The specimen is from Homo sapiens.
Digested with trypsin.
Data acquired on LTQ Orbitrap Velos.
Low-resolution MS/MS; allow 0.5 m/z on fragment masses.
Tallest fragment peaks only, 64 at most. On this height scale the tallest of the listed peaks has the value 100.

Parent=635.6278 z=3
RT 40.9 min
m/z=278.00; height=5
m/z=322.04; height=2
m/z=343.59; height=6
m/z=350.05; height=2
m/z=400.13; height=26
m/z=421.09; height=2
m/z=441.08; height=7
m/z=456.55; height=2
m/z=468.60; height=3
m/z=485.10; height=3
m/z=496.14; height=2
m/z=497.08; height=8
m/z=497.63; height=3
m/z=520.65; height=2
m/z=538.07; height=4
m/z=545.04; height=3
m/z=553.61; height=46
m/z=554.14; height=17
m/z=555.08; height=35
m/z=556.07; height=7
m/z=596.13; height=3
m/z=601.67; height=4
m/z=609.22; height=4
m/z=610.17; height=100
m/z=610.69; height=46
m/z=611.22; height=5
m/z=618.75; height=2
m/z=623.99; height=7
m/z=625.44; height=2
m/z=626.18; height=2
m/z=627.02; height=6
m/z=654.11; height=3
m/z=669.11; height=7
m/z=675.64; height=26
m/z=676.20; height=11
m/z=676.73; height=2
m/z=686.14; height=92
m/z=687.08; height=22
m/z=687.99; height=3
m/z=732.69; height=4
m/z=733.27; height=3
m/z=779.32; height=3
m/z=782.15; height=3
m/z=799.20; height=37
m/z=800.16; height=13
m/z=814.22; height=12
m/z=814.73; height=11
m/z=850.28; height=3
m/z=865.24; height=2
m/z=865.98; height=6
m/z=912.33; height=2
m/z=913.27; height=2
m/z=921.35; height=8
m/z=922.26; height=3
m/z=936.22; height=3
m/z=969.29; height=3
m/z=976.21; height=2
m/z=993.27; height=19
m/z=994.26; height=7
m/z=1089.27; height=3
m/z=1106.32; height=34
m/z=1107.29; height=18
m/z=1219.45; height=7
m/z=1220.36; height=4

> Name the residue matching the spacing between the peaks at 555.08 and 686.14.
The spacing of 131.06 matches methionine (M), whose residue mass is 131.04.

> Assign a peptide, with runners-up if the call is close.
TPEYYPNAGLIMNYCR
Confidence in the match: 99%
Other possibilities: none close

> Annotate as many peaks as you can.
278.00 (y2); 343.59 (y5(2+)); 400.13 (y6(2+)); 441.08 (y3); 456.55 (y7(2+)); 468.60 (b8(2+)); 485.10 (y8(2+)); 497.08 (b9(2+)); 520.65 (y9(2+)); 538.07 (y4-NH3); 553.61 (b10(2+)); 555.08 (y4); 556.07 (y4 13C); 610.17 (b11(2+)); 654.11 (b5); 669.11 (y5-NH3); 675.64 (b12(2+)); 686.14 (y5); 687.08 (y5 13C); 732.69 (b13(2+)); 782.15 (y6-NH3); 799.20 (y6); 800.16 (y6 13C); 814.22 (b14(2+)); 865.24 (b7); 912.33 (y7); 936.22 (b8); 969.29 (y8); 993.27 (b9); 994.26 (b9 13C); 1106.32 (b10); 1107.29 (b10 13C); 1219.45 (b11); 1220.36 (b11 13C)

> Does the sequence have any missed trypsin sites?
Missed sites: 0.

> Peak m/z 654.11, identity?
m/z 654.11 is identified as b5, representing the first 5 residues (TPEYY), charge 1+.

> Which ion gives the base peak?
At m/z 610.17 the ion is b11(2+), which denotes the first 11 residues (TPEYYPNAGLI), charge 2+.

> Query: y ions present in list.
y2, y3, y4, y5, y6, y7, y8 and y9.